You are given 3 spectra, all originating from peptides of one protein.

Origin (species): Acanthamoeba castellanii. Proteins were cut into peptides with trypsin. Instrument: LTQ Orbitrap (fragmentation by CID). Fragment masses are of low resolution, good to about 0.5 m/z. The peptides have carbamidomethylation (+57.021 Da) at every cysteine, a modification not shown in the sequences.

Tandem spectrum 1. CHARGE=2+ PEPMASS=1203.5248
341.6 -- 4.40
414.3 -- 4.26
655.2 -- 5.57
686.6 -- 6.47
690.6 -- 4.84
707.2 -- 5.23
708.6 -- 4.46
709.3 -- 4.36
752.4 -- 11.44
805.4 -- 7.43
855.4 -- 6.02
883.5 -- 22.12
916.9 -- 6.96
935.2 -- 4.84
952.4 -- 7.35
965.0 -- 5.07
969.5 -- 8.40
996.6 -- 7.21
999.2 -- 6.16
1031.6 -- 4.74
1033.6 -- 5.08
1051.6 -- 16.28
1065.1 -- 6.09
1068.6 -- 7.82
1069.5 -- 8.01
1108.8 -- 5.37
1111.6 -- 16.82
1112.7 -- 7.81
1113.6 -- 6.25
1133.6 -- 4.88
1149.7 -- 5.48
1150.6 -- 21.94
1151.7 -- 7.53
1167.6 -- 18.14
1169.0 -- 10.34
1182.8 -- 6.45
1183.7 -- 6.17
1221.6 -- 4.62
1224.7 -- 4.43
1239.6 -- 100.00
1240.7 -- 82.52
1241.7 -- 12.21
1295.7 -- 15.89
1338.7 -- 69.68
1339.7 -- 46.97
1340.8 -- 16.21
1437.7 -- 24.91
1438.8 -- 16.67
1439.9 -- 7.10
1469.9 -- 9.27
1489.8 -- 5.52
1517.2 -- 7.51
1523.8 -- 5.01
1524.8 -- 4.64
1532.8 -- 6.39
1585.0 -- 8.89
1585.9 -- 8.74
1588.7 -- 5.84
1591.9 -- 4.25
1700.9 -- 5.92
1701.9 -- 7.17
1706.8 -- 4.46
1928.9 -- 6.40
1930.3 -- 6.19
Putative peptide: NYAENDDFVVGADIMSCFNPK
Reliability: 99%
Peak assignments: y6 (752.4) | y7 (883.5) | y8 (996.6) | y9 (1111.6) | y11 (1239.6) | y12 (1338.7) | y13 (1437.7) | y14 (1585.0) | y17 (1928.9) | y17 2+ (965.0) | y19 2+ (1065.1) | b8 (969.5) | b9 (1068.6) | b10 (1167.6) | b11 (1224.7) | b12 (1295.7) | b14 (1523.8) | y11-H2O (1221.6) | b7-NH3 (805.4) | b8-NH3 (952.4) | b9-NH3 (1051.6) | b10-H2O (1149.7) | b10-NH3 (1150.6) | y9 isotope (1112.7) | b10-NH3 isotope (1151.7) | y11 isotope (1240.7) | y12 isotope (1339.7) | y13 isotope (1438.8) | b14 isotope (1524.8) | y14 isotope (1585.9)

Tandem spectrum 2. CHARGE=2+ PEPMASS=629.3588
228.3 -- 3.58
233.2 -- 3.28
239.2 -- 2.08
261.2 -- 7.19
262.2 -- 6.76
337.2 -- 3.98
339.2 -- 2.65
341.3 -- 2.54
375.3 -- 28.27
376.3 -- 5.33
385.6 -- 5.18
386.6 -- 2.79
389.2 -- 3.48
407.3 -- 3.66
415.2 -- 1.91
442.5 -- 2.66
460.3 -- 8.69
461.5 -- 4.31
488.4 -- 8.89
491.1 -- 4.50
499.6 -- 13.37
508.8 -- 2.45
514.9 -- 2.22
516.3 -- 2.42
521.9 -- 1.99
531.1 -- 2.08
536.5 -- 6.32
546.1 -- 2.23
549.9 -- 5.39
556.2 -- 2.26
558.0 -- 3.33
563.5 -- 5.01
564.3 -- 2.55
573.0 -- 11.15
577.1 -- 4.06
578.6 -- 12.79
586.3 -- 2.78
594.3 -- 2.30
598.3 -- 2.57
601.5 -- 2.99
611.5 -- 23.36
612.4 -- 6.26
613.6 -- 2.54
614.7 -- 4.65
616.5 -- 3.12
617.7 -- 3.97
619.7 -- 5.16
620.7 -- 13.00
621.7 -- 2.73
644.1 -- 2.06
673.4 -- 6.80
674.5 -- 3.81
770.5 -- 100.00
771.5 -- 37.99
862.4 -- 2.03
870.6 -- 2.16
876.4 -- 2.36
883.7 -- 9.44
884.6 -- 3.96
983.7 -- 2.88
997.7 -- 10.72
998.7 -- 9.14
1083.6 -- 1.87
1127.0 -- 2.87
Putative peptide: LFNLPHFLTR
Reliability: 99%
Peak assignments: y3 (389.2) | y4 (536.5) | y5 (673.4) | y6 (770.5) | y7 (883.7) | y8 (997.7) | y8 2+ (499.6) | y9 2+ (573.0) | b2 (261.2) | b3 (375.3) | b4 (488.4) | b9 (1083.6) | a2 (233.2) | a4 (460.3) | precursor-H2O 2+ (620.7) | b3 isotope (376.3) | y5 isotope (674.5) | y6 isotope (771.5) | y7 isotope (884.6)

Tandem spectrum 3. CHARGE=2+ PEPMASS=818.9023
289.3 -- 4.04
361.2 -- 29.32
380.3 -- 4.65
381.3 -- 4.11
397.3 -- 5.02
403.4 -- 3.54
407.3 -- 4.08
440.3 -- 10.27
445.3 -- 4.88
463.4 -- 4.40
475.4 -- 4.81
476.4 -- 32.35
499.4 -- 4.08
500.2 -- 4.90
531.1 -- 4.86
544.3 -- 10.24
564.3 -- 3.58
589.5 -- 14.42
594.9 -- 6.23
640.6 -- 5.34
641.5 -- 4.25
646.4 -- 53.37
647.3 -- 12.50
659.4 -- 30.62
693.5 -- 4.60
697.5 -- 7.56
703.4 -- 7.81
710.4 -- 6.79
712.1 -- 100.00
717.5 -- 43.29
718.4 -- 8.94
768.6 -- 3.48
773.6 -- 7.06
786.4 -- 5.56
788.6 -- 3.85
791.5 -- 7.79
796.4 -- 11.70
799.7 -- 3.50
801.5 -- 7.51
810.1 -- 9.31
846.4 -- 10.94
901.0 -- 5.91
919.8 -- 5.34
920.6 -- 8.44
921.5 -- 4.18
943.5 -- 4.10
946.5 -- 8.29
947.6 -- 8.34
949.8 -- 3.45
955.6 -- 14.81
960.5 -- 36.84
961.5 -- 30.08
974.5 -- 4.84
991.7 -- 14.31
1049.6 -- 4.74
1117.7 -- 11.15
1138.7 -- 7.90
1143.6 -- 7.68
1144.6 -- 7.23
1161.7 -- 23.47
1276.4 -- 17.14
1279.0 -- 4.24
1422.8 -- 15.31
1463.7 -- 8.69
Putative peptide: TIFDSLNEAGLDWR
Reliability: 99%
Peak assignments: y2 (361.2) | y3 (476.4) | y4 (589.5) | y5 (646.4) | y6 (717.5) | y7 (846.4) | y8 (960.5) | y12 (1422.8) | y12 2+ (712.1) | y13 2+ (768.6) | b5 (564.3) | b7 (791.5) | b8 (920.6) | b9 (991.7) | b11 (1161.7) | y8-NH3 (943.5) | b6-H2O (659.4) | b7-H2O (773.6) | b9-NH3 (974.5) | precursor-H2O 2+ (810.1) | y5 isotope (647.3) | y6 isotope (718.4) | b8 isotope (921.5)

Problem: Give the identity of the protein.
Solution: Phosphoesterase family protein (ACA1_183960, L8H8F6).

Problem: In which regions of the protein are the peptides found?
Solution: NYAENDDFVVGADIMSCFNPK (105-125), TIFDSLNEAGLDWR (182-195), LFNLPHFLTR (362-371).

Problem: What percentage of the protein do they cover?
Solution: Sequence coverage is 9% (45 of 508 residues).